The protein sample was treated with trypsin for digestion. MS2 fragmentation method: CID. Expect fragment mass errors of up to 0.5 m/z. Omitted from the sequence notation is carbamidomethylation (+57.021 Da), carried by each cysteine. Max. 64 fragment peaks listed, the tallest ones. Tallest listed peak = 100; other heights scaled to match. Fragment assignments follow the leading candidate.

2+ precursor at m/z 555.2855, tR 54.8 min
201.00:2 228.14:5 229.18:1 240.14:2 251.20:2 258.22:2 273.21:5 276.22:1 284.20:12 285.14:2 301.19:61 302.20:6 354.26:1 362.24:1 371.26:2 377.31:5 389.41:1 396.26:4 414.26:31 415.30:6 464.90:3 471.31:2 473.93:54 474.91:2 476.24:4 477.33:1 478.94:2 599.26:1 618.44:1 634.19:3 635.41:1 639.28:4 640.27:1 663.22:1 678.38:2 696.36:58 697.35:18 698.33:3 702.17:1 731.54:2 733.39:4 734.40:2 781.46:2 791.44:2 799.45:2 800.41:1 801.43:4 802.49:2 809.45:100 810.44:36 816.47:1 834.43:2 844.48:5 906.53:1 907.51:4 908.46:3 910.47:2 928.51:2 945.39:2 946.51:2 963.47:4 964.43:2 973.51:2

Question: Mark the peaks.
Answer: 377.31 y3 +TEK; 476.24 y4 +V; 639.28 y5 +Y; 696.36 y6 +G; 809.45 y7 +L; 946.51 y8 +H; 473.93 y8^2; 301.19 b2 +YH; 414.26 b3 +L; 634.19 b5 +GY; 733.39 b6 +V; 834.43 b7 +T; 963.47 b8 +E; 258.22 y2-H2O; 791.44 y7-H2O; 928.51 y8-H2O; 284.20 b2-NH3; 396.26 b3-H2O; 273.21 a2; 415.30 b3 M+1; 477.33 y4 M+1; 640.27 y5 M+1; 697.35 y6 M+1; 734.40 b6 M+1; 810.44 y7 M+1; 964.43 b8 M+1

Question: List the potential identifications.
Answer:
* YHLGYVTEK [0.99]

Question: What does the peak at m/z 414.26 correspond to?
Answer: The ion at m/z 414.26 is b3, corresponding to the first 3 residues (YHL), charge 1+.

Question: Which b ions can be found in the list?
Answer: b2, b3, b5, b6, b7 and b8.

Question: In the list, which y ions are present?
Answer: y3, y4, y5, y6, y7 and y8.